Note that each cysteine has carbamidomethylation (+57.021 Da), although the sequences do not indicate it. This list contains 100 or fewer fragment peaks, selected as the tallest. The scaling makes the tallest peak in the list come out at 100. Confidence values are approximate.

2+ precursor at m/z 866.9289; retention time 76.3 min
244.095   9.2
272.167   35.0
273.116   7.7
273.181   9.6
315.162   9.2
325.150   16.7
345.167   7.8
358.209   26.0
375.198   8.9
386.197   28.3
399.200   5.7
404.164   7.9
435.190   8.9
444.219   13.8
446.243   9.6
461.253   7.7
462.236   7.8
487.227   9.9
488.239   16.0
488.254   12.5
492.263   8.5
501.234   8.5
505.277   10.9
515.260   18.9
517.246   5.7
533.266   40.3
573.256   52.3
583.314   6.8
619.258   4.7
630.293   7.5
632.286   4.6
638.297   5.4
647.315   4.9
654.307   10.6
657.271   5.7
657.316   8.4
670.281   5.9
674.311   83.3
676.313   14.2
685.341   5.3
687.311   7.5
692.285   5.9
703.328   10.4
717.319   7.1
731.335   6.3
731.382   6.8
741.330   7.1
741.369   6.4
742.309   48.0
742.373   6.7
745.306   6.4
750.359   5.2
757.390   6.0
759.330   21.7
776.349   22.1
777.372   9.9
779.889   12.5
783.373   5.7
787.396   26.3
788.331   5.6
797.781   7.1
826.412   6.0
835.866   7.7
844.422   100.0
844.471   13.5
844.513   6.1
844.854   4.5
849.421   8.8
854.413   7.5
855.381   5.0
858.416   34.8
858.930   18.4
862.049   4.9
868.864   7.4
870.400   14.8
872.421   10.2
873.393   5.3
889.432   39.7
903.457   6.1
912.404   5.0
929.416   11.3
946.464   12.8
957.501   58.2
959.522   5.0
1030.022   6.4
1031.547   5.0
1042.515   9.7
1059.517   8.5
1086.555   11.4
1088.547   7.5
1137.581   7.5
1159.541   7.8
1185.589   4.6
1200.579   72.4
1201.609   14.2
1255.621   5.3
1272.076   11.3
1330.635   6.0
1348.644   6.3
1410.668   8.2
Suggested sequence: ASNLFNEIGLTEGDPR, 0.99
Molecular formula: C74H117N21O27 | Calculated monoisotopic mass: 1731.8428 Da | Error: +0.3 ppm | Peptide ends: one end was not made by the enzyme
Fragment ions: 272.17 [y2 +PR]; 444.22 [y4 +GD]; 573.26 [y5 +E]; 674.31 [y6 +T]; 787.40 [y7 +L]; 844.42 [y8 +G]; 957.50 [y9 +I]; 1086.56 [y10 +E]; 1200.58 [y11 +N]; 273.12 [b3 +ASN]; 386.20 [b4 +L]; 533.27 [b5 +F]; 647.32 [b6 +N]; 776.35 [b7 +E]; 889.43 [b8 +I]; 946.46 [b9 +G]; 657.27 [y6-NH3]; 826.41 [y8-H2O]; 1330.64 [y12-NH3]; 515.26 [b5-H2O]; 630.29 [b6-NH3]; 759.33 [b7-NH3]; 872.42 [b8-NH3]; 1042.52 [b10-NH3]; 358.21 [a4]; 505.28 [a5]; 858.42 [p-NH3++]; 375.20 [internal NLF]; 462.24 [internal SNLF]

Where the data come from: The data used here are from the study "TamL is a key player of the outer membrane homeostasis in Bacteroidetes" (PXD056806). Derived from Flavobacterium johnsoniae. Sample details: medium: CYE medium. Digestion was done with trypsin. Data were collected on timsTOF Pro.